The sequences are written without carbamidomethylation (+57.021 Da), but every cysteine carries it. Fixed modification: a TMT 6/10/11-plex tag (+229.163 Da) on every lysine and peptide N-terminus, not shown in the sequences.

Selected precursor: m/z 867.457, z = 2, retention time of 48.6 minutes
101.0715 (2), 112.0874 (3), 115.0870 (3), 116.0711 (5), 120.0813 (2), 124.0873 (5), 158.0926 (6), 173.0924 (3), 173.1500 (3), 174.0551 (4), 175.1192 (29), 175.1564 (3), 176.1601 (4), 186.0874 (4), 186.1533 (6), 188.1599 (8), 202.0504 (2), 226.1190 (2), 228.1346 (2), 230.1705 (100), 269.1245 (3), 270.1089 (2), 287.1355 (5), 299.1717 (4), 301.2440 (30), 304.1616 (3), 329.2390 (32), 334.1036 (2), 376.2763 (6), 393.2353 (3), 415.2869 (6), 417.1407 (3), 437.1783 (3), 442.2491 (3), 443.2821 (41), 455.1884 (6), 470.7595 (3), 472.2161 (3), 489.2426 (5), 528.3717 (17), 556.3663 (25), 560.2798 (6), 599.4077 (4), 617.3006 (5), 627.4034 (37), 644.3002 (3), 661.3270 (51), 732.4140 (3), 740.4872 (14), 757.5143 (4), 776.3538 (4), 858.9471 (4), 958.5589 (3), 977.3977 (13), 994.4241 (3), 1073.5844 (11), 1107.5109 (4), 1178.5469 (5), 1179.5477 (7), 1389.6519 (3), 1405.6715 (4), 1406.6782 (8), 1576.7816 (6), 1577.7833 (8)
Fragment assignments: y1 +R (175.1192), y2 +E (304.1616), y4 +GQ (489.2426), y5 +A (560.2798), y6 +T (661.3270), y7 +D (776.3538), y8 +W[+31.9898] (994.4241), y9 +I (1107.5109), y10 +A (1178.5469), y12 +NL (1405.6715), b1 +V (329.2390), b2 +N (443.2821), b3 +L (556.3663), b4 +A (627.4034), b5 +I (740.4872), b6 +W[+31.9898] (958.5589), b7 +D (1073.5844), y1-17 (158.0926), y2-17 (287.1355), y4-17 (472.2161), y6-17 (644.3002), y8-17 (977.3977), a1 (301.2440), a2 (415.2869), a3 (528.3717), a4 (599.4077), prec-17^2 (858.9471), internal TA (173.0924), internal GQ (186.0874), internal NL (228.1346), internal NLA (299.1717), internal W[+31.9898]D (334.1036), Imm-Q (101.0715), Imm-R-17 (112.0874), cleaved tag (230.1705), y10 13C (1179.5477)
Putative IDs: {"VNLAIW[+31.9898]DTAGQER": 0.90}
PTMs: dioxidation on W6; Elemental formula: C72[13C]4H121N20[15N]O25; Calculated monoisotopic mass: 1732.8947 Da; Share of listed intensity explained: 81%; Backbone bonds with an ion: 11 of 12; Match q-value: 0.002; Neutral mass: 1732.899 Da

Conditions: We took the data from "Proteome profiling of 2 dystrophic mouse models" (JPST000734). Organism of origin: Mus musculus. Sample conditions: strain: C57BL/6 background; material: tibialis anterior muscle; health: mixed: healthy and Duchenne muscular dystrophy models; multiplexed genotypes: wild type, mdx, mdx52 (3 mice each); fraction: IEF fraction 42. Enzyme used for proteolysis: trypsin. Instrument: Q Exactive, HCD.